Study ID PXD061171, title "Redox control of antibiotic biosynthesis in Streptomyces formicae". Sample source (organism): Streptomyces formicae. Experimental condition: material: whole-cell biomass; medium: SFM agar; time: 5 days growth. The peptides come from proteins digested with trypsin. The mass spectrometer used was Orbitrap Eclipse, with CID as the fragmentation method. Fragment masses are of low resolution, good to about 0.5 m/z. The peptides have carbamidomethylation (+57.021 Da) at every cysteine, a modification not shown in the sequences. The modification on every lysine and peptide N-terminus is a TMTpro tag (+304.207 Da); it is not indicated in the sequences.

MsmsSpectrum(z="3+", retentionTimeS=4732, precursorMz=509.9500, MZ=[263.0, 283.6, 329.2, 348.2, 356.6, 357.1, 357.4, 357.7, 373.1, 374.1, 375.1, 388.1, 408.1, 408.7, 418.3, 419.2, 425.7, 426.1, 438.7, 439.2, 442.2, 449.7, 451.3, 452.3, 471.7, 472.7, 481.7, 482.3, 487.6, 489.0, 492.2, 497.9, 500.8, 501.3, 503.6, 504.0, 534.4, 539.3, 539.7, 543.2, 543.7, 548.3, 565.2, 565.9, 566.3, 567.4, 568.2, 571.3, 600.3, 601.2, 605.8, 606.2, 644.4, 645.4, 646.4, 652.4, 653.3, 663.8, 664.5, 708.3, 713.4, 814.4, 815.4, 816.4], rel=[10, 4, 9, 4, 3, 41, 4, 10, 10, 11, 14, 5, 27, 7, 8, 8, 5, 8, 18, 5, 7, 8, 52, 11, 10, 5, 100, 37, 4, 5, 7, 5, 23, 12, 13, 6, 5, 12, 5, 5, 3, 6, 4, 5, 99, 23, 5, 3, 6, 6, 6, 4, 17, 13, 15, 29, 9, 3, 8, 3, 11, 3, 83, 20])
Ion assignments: 481.7 -> b5++; 566.3 -> y2; 815.4 -> b4; 451.3 -> y1; 357.1 -> y3++; 652.4 -> b3; 408.1 -> b4++; 567.4 -> y2 13C; 816.4 -> b4 13C; 438.7 -> y4++; 539.3 -> b6++; 452.3 -> y1 13C; 713.4 -> y3; 653.3 -> b3 13C; 548.3 -> y2-H2O
Candidate: AFEYFDK (confidence 99%)
Molecular formula: C61[13C]14H108N10[15N]4O19 | Calculated mass: 1526.8266 Da | Matched intensity: 58% | Bond coverage: 4 of 6 | Order not fixed by the main ion series: A1-E3